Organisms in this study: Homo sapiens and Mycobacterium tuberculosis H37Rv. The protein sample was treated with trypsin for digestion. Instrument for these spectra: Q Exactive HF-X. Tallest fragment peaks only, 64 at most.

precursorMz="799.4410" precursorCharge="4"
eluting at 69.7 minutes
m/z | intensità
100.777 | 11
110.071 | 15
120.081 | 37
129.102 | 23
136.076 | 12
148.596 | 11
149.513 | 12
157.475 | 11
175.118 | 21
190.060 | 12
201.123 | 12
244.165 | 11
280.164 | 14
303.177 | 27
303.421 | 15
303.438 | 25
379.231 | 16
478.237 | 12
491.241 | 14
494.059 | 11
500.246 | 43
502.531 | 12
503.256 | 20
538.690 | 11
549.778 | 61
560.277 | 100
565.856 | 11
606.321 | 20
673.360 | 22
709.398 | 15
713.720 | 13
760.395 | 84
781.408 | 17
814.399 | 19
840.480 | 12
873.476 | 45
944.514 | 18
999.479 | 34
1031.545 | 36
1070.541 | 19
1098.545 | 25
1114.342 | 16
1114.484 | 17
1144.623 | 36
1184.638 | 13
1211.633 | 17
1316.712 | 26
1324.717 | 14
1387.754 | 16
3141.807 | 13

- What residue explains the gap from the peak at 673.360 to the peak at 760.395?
  The separation is 87.035, consistent with serine (S) at residue mass 87.032.

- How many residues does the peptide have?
  Number of residues: 32.

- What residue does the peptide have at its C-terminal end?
  Arginine (R).

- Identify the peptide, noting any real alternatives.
  VRSGESPTANVLLSPLSVATALSALSLGAEQR (0.99)

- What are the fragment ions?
  560.277  y5+
760.395  y7+
549.778  b11++
873.476  y8+
500.246  b10++
1031.545  y10+
1144.623  y11+
999.479  b10+
303.177  y2+
1316.712  y13+
1098.545  b11+
673.360  y6+
175.118  y1+
503.256  y4+
606.321  b12++
814.399  b8+
944.514  y9+
1211.633  b12+
1387.754  y14+
491.241  b10-H2O++
1324.717  b13+
201.123  int(LS)

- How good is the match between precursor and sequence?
  Against the calculated m/z of 799.4399, the error is +1.3 ppm.

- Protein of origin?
  Pigment epithelium-derived factor (SERPINF1, Q95121, Bos taurus), residues 66 to 97.

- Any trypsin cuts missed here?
  Missed after R2; count 1.

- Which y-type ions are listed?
  y1, y2, y4, y5, y6, y7, y8, y9, y10, y11, y13 and y14.